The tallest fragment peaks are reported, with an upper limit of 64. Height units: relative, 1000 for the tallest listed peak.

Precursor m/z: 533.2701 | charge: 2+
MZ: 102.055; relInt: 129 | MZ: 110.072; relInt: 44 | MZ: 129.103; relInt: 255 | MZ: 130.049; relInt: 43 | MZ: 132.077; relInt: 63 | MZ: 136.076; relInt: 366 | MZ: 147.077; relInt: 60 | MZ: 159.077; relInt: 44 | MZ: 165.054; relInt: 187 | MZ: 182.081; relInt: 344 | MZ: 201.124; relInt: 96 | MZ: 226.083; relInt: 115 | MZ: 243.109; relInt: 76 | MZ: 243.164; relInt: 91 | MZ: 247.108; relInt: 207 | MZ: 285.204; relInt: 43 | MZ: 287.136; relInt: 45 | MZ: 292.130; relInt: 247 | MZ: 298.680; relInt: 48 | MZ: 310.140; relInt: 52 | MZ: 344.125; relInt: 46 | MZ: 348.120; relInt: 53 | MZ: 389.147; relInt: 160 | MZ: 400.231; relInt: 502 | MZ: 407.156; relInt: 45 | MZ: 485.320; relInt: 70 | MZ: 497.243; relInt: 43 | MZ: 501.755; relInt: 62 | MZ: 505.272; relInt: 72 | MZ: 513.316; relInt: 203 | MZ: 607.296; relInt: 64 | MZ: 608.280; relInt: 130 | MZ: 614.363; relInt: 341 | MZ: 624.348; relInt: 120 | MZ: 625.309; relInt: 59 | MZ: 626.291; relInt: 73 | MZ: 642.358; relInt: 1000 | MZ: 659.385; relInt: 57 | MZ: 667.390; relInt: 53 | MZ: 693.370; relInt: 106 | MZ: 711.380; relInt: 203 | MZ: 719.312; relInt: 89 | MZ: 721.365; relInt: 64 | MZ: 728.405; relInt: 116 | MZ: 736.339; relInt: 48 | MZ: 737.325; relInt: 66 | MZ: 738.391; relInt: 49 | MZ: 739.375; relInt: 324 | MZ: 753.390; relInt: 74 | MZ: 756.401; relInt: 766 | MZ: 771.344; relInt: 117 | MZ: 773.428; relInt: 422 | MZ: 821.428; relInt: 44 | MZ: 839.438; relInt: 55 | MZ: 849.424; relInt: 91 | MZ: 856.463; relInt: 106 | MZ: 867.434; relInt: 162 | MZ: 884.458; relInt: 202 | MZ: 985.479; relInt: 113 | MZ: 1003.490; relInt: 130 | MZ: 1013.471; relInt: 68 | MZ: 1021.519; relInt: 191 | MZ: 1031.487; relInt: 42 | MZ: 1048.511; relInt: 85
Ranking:
  RKDIENQY - firm, 99%
Modified residues: none; Chemical formula: C45H72N14O16; Calculated monoisotopic mass: 1064.5251 Da; Intensity explained: 56%; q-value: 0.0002; Observed mass: 1064.526 Da; Order not fixed by the main ion series: R1-K2
Ion assignments: immonium E (102.055), immonium Y (136.076), y1 (182.081), internal NQ (243.109), b2 (285.204), y2-H2O (292.130), y2 (310.140), b3 (400.231), y3-NH3 (407.156), a4 (485.320), b4 (513.316), a5 (614.363), b5-H2O (624.348), b5 (642.358), a6 (728.405), b6-H2O (738.391), b6-NH3 (739.375), b6 (756.401), a7 (856.463), b7-NH3 (867.434), b7 (884.458)

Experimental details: The sample analysed here came from Caenorhabditis elegans. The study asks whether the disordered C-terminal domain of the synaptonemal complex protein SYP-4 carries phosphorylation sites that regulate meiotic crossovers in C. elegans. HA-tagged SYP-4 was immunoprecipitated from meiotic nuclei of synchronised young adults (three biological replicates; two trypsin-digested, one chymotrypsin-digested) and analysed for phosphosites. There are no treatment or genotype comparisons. The sample: strain: syp-4::ha(ie29); gfp::cosa-1(meIs8); genotype: HA-tagged SYP-4, GFP-tagged COSA-1; material: meiotic nuclei from germline; time: young adult (48 hours after L1); medium: peptone-enriched nematode growth medium with E. coli OP50; treatment: bait: anti-HA antibody (SYP-4::HA); extract: anti-HA immunoprecipitation, in-gel digestion. Protease used: chymotrypsin.